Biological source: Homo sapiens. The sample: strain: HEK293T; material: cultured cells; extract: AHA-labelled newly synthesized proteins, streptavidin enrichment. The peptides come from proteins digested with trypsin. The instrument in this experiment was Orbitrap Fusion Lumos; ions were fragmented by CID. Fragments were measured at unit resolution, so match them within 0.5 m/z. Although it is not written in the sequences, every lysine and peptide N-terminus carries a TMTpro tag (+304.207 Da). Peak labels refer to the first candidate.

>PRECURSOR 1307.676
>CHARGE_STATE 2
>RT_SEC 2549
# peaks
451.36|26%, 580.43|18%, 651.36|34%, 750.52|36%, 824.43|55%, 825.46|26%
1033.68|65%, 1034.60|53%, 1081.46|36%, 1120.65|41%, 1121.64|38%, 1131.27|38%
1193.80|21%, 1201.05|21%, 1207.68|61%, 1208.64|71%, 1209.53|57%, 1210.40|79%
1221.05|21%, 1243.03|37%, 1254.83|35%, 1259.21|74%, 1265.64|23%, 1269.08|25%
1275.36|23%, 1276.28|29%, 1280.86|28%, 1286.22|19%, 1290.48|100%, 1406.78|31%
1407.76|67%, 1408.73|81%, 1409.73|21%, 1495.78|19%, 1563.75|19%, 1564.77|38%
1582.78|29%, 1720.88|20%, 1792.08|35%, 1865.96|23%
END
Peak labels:
451.36 y1 +K
580.43 y2 +E
651.36 y3 +A
750.52 y4 +V
1033.68 y7 +PAD
1120.65 y8 +S
1207.68 y9 +S
824.43 b4
1081.46 b7 +AGE
1407.76 b10 +QVV
1563.75 b12-H2O
1564.77 b12-NH3
825.46 b4 M+1
1034.60 y7 M+1
Interpretation: EFQDAGEQVVSSPADVAEK
How sure: 99%
Molecular formula: C101[13C]14H182N24[15N]4O40 | Theoretical neutral mass: 2613.3419 Da | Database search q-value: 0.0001 | Organism: Homo sapiens | Measured neutral mass: 2613.337 Da | Residues the ladder does not order: E1-D4, A5-E7, Q8-V10, P13-D15